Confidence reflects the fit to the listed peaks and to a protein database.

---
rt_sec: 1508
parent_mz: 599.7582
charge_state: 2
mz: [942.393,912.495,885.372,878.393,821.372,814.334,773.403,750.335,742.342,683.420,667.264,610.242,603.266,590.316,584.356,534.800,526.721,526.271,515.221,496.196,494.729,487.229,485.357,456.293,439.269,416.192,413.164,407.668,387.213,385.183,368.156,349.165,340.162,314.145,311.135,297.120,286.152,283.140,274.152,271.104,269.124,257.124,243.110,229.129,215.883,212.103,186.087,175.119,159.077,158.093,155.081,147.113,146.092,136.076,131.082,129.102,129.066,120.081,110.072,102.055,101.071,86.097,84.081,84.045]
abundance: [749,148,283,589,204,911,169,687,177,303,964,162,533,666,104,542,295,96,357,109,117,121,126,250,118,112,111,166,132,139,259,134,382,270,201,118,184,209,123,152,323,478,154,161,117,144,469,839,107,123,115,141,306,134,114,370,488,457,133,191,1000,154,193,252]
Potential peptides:
  AGQGAFGNM(+15.99)C(+71.04)R (90%)
Monoisotopic mass: 1197.5019 Da
Intensity explained: 61%
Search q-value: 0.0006
Protein: Large ribosomal subunit protein uL4 C-terminal domain-containing protein (Esi_0454_0002, D7G1N6)
Species: Ectocarpus siliculosus
Precursor neutral mass: 1197.502 Da
Order taken from the database: A1-G2
Interpreted peaks: 84.045 [Imm-Q-NH3], 101.071 [a(2)], 120.081 [Imm-F], 129.066 [b(2)], 158.093 [y(1)-NH3], 175.119 [y(1)], 186.087 [internal GQ], 229.129 [a(3)], 243.110 [internal GQG], 257.124 [b(3)], 286.152 [a(4)], 297.120 [b(4)-NH3], 314.145 [b(4)], 349.165 [y(2)], 368.156 [b(5)-NH3], 385.183 [b(5)], 407.668 [y(6)++], 496.196 [y(3)], 515.221 [b(6)-NH3], 603.266 [y(5)-CH4SO], 610.242 [y(4)], 667.264 [y(5)], 750.335 [y(6)-CH4SO], 814.334 [y(6)], 821.372 [y(7)-CH4SO], 878.393 [y(8)-CH4SO], 885.372 [y(7)], 942.393 [y(8)]

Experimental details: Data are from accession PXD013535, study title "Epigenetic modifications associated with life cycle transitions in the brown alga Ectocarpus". Sample: Ectocarpus siliculosus. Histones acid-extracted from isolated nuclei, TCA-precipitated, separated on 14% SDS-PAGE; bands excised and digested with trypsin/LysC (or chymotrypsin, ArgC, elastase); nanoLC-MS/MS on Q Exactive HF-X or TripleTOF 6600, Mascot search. Conditions of this sample: strain: Ec32; material: histones from isolated nuclei; extract: acid-extracted histones, SDS-PAGE gel band, protease digest. The digest was prepared with trypsin. Spectra were recorded on Q Exactive HF-X using HCD fragmentation.